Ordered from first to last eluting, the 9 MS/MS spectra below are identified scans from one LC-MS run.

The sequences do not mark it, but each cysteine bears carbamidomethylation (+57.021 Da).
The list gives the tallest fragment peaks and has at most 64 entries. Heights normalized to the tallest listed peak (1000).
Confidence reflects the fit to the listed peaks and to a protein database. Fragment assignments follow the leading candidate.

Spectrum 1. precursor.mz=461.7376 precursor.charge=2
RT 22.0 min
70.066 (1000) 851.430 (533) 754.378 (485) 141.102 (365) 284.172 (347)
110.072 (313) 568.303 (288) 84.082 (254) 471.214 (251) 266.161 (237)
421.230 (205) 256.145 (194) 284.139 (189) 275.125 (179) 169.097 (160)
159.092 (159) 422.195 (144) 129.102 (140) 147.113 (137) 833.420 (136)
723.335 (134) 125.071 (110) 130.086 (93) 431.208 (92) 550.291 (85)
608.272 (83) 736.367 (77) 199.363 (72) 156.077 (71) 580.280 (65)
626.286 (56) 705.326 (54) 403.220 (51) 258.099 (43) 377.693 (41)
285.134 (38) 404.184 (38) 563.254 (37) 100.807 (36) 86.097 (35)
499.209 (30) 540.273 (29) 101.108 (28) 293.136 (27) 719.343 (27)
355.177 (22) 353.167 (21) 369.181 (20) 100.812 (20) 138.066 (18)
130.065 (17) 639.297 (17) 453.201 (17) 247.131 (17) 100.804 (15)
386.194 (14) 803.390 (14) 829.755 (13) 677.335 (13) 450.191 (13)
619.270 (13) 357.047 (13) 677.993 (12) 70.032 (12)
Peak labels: 147.113 [y1 +K] | 284.172 [y2 +H] | 421.230 [y3 +H] | 568.303 [y4 +F] | 754.378 [y5 +W] | 377.693 [y5^2] | 851.430 [y6 +P] | 169.097 [b2 +AP] | 355.177 [b3 +W] | 129.102 [y1-18] | 130.086 [y1-17] | 266.161 [y2-18] | 403.220 [y3-18] | 550.291 [y4-18] | 369.181 [y5-17^2] | 141.102 [a2] | 247.131 [int HH-28] | 256.145 [int PW-28] | 275.125 [int HH] | 284.139 [int PW] | 285.134 [int FH] | 422.195 [int FHH] | 431.208 [int PWF] | 471.214 [int WFH] | 608.272 [int WFHH] | 705.326 [int PWFHH] | 70.066 [imm. P] | 84.082 [imm. K-17] | 101.108 [imm. K] | 110.072 [imm. H] | 159.092 [imm. W]
Peptide call: APWFHHK
Chance of being right: 0.99
Elemental formula: C46H59N13O8
Monoisotopic mass: 921.4610 Da
Precursor mass error: -0.3 ppm
Matched intensity: 83%
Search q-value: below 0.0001

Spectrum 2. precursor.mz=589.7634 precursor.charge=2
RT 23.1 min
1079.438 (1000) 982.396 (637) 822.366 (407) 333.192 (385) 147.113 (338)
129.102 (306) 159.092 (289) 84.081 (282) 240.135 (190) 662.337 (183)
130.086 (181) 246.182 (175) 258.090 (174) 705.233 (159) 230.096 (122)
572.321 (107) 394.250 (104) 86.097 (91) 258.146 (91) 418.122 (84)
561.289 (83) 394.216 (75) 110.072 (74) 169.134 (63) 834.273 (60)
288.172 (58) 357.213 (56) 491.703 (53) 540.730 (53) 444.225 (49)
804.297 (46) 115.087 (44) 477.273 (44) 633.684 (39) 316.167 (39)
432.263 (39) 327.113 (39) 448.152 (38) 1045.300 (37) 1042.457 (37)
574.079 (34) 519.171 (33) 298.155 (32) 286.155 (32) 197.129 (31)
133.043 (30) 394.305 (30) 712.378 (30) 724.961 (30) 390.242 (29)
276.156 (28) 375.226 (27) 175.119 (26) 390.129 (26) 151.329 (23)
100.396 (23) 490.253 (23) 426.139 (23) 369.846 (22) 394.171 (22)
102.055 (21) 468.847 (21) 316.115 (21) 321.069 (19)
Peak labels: 147.113 [y1 +K] | 246.182 [y2 +V] | 375.226 [y3 +E] | 490.253 [y4 +D] | 561.289 [y5 +A] | 662.337 [y6 +T] | 822.366 [y7 +C] | 982.396 [y8 +C] | 491.703 [y8^2] | 197.129 [b2 +VP] | 804.297 [b7] | 129.102 [y1-18] | 130.086 [y1-17] | 357.213 [y3-18] | 169.134 [a2] | 230.096 [int PC-28] | 258.090 [int PC] | 316.115 [int ADE] | 321.069 [int CC] | 418.122 [int PCC] | 448.152 [int CTAD] | 519.171 [int PCCT] | 705.233 [int PCCTAD] | 84.081 [imm. K-17] | 102.055 [imm. E] | 133.043 [imm. C(cam)]
Peptide call: VPCCTADEVK
Chance of being right: 0.99
Elemental formula: C47H79N13O18S2
Monoisotopic mass: 1177.5107 Da
Precursor mass error: +1.3 ppm
Matched intensity: 52%
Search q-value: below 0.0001

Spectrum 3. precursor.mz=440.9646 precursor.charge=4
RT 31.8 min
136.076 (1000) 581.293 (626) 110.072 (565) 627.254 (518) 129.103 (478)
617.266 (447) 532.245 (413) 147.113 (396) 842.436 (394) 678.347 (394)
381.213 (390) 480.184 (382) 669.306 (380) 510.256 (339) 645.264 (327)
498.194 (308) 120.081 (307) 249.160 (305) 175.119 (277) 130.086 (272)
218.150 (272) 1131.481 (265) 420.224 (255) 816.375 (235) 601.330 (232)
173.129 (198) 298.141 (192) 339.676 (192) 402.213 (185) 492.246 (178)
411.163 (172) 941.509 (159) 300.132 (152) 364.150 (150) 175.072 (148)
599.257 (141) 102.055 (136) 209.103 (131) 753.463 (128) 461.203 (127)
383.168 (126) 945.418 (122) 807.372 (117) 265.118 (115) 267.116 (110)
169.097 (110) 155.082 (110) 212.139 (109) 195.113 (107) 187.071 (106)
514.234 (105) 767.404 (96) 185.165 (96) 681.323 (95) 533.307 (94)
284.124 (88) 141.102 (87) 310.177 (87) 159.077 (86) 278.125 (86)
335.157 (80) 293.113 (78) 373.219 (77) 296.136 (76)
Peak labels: 175.119 [y1 +R] | 532.245 [y4 +QND] | 669.306 [y5 +H] | 335.157 [y5^2] | 816.375 [y6 +F] | 945.418 [y7 +E] | 1131.481 [y9 +GE] | 420.224 [b3 +KYQ] | 533.307 [b4 +I] | 514.234 [y4-18] | 402.213 [b3-18] | 284.124 [int PGE] | 102.055 [imm. E] | 110.072 [imm. H] | 120.081 [imm. F] | 136.076 [imm. Y]
Peptide call: KYQIPGEEFHQNDR
Chance of being right: 0.99
Elemental formula: C77H113N23O25
Monoisotopic mass: 1759.8278 Da
Precursor mass error: +0.8 ppm
Matched intensity: 31%
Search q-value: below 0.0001

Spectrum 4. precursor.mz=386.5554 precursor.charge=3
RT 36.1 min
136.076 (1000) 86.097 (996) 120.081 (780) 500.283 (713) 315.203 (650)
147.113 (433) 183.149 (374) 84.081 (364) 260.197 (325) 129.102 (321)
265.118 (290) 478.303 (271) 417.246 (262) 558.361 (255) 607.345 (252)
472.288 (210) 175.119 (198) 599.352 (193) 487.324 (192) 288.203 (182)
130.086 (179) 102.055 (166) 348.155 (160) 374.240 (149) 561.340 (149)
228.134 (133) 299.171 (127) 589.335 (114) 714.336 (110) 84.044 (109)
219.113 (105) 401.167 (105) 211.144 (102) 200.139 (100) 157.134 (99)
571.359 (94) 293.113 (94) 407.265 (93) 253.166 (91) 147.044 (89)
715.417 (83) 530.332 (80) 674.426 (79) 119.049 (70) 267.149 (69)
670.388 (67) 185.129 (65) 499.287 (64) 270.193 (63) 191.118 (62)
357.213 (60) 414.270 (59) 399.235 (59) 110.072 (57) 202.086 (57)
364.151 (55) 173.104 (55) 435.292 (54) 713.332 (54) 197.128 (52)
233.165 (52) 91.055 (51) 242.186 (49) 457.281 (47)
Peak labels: 175.119 [y1 +R] | 288.203 [y2 +L] | 417.246 [y3 +E] | 530.332 [y4 +L] | 242.186 [b2 +KI] | 499.287 [b5 +AAD] | 399.235 [y3-18] | 84.044 [imm. E-18] | 84.081 [imm. K-17] | 86.097 [imm. L/I] | 102.055 [imm. E]
Peptide call: KIAADELELR
Chance of being right: 0.99
Elemental formula: C50H88N14O17
Monoisotopic mass: 1156.6452 Da
Precursor mass error: -0.7 ppm
Matched intensity: 21%
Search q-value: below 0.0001
Probably co-isolated: LRTEVALNIK, charge 3, m/z 386.24; its peaks: 147.113 [y1] | 260.197 [y2] | 270.193 [b2] | 374.240 [y3] | 487.324 [y4] | 500.283 [b4] | 558.361 [y5] | 599.352 [b5] | 670.388 [b6]

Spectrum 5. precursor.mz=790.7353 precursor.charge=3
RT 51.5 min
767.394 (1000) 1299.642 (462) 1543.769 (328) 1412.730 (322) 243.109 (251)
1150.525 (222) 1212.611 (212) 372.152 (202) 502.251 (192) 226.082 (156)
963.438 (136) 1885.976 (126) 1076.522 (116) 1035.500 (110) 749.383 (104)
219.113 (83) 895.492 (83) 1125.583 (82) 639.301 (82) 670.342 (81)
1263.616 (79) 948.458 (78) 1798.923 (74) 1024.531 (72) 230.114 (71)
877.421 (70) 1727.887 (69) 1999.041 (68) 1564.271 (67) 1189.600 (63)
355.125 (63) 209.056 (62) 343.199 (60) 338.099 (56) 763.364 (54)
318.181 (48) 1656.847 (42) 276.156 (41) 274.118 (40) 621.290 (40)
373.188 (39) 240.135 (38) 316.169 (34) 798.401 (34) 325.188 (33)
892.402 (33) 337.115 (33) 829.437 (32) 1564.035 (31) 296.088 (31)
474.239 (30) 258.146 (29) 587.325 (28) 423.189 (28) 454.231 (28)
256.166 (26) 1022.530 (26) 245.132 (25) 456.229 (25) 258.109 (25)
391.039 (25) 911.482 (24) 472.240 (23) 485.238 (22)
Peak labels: 276.156 [y2 +EK] | 502.251 [y4 +PE] | 670.342 [y6 +PA] | 767.394 [y7 +P] | 895.492 [y8 +K] | 1024.531 [y9 +E] | 1125.583 [y10 +T] | 1212.611 [y11 +S] | 1299.642 [y12 +S] | 1412.730 [y13 +L] | 1543.769 [y14 +M] | 1656.847 [y15 +L] | 1727.887 [y16 +A] | 1798.923 [y17 +A] | 1885.976 [y18 +S] | 1999.041 [y19 +L] | 243.109 [b2 +NQ] | 372.152 [b3 +E] | 485.238 [b4 +L] | 258.146 [y2-18] | 749.383 [y7-18] | 226.082 [b2-17] | 355.125 [b3-17] | 230.114 [int SAA] | 245.132 [int LM] | 256.166 [int AAL] | 258.109 [int QE] | 316.169 [int ALM] | 343.199 [int LSAA] | 621.290 [int PPAPEE]
Peptide call: NQELSAALMLSSTEKPPAPEEK
Chance of being right: 0.99
Elemental formula: C101H168N26O37S
Monoisotopic mass: 2369.1784 Da
Precursor mass error: +2.4 ppm
Matched intensity: 70%
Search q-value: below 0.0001

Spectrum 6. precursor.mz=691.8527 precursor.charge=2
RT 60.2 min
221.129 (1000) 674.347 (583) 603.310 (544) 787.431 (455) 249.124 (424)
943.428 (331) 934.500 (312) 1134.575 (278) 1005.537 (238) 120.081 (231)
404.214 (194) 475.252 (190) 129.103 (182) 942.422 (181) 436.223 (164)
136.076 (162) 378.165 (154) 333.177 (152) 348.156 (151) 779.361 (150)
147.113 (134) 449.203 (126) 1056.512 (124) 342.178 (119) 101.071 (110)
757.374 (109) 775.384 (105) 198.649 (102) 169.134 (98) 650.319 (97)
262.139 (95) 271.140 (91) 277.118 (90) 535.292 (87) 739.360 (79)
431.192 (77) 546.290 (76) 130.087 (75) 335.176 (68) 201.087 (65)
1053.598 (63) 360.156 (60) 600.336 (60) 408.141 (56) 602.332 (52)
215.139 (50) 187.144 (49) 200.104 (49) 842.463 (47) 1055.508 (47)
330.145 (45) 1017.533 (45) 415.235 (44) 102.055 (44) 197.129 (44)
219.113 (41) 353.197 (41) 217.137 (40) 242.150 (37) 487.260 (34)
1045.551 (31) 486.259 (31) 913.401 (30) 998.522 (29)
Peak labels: 147.113 [y1 +K] | 262.139 [y2 +D] | 333.177 [y3 +A] | 404.214 [y4 +A] | 475.252 [y5 +A] | 546.290 [y6 +A] | 603.310 [y7 +G] | 674.347 [y8 +A] | 787.431 [y9 +L] | 934.500 [y10 +F] | 1005.537 [y11 +A] | 1134.575 [y12 +E] | 249.124 [b2 +TF] | 378.165 [b3 +E] | 449.203 [b4 +A] | 129.103 [y1-18] | 130.087 [y1-17] | 360.156 [b3-18] | 431.192 [b4-18] | 221.129 [a2] | 200.104 [int AGA] | 201.087 [int EA] | 219.113 [int AF] | 242.150 [int LAG] | 271.140 [int AGAA] | 277.118 [int FE] | 330.145 [int FEA-18] | 348.156 [int FEA] | 102.055 [imm. E] | 120.081 [imm. F]
Peptide call: TFEAFLAGAAAADK
Chance of being right: 0.99
Elemental formula: C63H95N15O20
Monoisotopic mass: 1381.6878 Da
Precursor mass error: +2.2 ppm
Matched intensity: 68%
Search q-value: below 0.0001
Probably co-isolated: LDKESTTIQIYEDVTGMK, charge 3, m/z 691.01; its peaks: 335.176 [y3] | 436.223 [y4] | 486.259 [b4] | 535.292 [y5] | 650.319 [y6] | 775.384 [b7] | 779.361 [y7] | 942.422 [y8] | 1055.508 [y9]

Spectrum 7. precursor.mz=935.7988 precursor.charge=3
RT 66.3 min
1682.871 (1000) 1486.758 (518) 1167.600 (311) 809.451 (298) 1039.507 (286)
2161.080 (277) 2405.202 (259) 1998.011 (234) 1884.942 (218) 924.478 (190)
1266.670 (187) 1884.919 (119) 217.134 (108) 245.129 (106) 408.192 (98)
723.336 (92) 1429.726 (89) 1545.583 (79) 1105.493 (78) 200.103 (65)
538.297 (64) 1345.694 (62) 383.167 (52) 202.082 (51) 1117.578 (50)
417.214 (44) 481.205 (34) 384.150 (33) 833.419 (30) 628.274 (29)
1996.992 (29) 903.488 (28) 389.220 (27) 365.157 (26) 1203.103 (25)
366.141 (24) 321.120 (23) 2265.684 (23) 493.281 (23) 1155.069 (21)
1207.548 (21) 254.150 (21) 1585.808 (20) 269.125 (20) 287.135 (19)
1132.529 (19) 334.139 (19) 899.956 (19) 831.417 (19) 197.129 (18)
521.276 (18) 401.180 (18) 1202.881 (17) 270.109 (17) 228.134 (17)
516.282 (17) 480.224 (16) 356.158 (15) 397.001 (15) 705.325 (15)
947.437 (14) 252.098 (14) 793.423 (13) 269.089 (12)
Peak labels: 538.297 [y4] | 809.451 [y7 +GTI] | 924.478 [y8 +D] | 1039.507 [y9 +D] | 1167.600 [y10 +K] | 1266.670 [y11 +V] | 1429.726 [y12 +Y] | 1486.758 [y13 +G] | 1585.808 [y14 +V] | 793.423 [y14^2] | 1682.871 [y15 +P] | 1884.942 [y17 +SD] | 1998.011 [y18 +L] | 2161.080 [y19 +Y] | 2405.202 [y21 +PF] | 1203.103 [y21^2] | 200.103 [b2 +QA] | 287.135 [b3 +S] | 401.180 [b4 +N] | 521.276 [y4-17] | 833.419 [y15-17^2] | 269.125 [b3-18] | 270.109 [b3-17] | 383.167 [b4-18] | 384.150 [b4-17] | 480.224 [b5-18] | 481.205 [b5-17] | 628.274 [b6-17] | 1105.493 [b10-18] | 197.129 [int PV] | 202.082 [int SN] | 217.134 [int PF-28] | 245.129 [int PF] | 254.150 [int PVG] | 408.192 [int PFY] | 417.214 [int PVGY] | 516.282 [int PVGYV] | 723.336 [int PFYLSD]
Peptide call: QASNPFYLSDPVGYVKDDGTISIYR
Chance of being right: 0.99
Elemental formula: C127H189N31O41
Monoisotopic mass: 2804.3657 Da
Precursor mass error: +3.2 ppm
Matched intensity: 87%
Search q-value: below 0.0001

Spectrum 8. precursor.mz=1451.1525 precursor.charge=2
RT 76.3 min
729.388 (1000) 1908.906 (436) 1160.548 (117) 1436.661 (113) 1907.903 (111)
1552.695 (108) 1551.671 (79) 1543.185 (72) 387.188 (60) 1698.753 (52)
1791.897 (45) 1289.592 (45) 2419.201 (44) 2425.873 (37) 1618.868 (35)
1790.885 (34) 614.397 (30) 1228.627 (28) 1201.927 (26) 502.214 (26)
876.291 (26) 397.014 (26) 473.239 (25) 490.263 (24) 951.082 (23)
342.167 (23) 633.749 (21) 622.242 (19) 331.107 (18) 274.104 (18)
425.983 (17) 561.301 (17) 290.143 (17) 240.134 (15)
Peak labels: 290.143 [y2 +DR] | 490.263 [y4 +TV] | 561.301 [y5 +A] | 729.388 [y7 +PA] | 1160.548 [y12] | 1289.592 [y13 +E] | 1436.661 [y14 +F] | 1551.671 [y15 +D] | 1698.753 [y16 +F] | 1908.906 [y18 +PL] | 387.188 [b4] | 473.239 [y4-17] | 240.134 [b3-18] | 274.104 [int SGE] | 502.214 [int CMPL]
Peptide call: LSGELDSCMPLFDFESGTADPAATVDR
Chance of being right: 0.90
Elemental formula: C123H189N31O46S2
Monoisotopic mass: 2900.2844 Da
Precursor mass error: +2.1 ppm
Matched intensity: 73%
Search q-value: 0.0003

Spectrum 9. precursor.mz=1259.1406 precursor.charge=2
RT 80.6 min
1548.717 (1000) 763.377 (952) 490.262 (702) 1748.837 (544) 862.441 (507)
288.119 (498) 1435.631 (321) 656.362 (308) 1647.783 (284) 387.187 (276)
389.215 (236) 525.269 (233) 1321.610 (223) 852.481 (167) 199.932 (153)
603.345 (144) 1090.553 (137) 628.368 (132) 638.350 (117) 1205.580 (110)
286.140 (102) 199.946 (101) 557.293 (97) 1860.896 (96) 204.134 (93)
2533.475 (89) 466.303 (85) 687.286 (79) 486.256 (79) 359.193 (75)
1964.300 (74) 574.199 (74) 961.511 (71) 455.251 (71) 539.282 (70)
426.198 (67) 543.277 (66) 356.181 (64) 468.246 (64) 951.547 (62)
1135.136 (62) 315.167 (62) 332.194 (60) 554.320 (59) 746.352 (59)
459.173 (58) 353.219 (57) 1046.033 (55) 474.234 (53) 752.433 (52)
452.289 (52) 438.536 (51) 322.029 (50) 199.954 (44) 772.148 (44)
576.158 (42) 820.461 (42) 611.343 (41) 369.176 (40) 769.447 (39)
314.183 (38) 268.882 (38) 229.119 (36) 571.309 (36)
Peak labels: 204.134 [y2 +GK] | 332.194 [y3 +Q] | 389.215 [y4 +G] | 490.262 [y5 +T] | 603.345 [y6 +I] | 763.377 [y7 +C] | 862.441 [y8 +V] | 961.511 [y9 +V] | 1090.553 [y10 +E] | 1205.580 [y11 +D] | 1435.631 [y13 +DD] | 1548.717 [y14 +L] | 1647.783 [y15 +V] | 1748.837 [y16 +T] | 288.119 [b3 +TGE] | 387.187 [b4 +V] | 486.256 [b5 +V] | 543.277 [b6 +G] | 656.362 [b7 +L] | 769.447 [b8 +L] | 314.183 [y3-18] | 315.167 [y3-17] | 746.352 [y7-17] | 369.176 [b4-18] | 468.246 [b5-18] | 525.269 [b6-18] | 638.350 [b7-18] | 852.481 [b9-18] | 951.547 [b10-18] | 359.193 [a4] | 628.368 [a7] | 229.119 [int EV] | 286.140 [int GEV] | 459.173 [int LDDD] | 474.234 [int VCIT]
Peptide call: TGEVVGLLTVLDDDEVVCITGQGK
Chance of being right: 0.99
Elemental formula: C107H181N27O40S
Monoisotopic mass: 2516.2680 Da
Precursor mass error: -0.5 ppm
Matched intensity: 79%
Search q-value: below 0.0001

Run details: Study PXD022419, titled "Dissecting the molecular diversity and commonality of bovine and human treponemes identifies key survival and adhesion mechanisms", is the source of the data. The sample: organism: Treponema phagedenis; material: cell pellet. Cleaved with trypsin. Recorded on Q Exactive.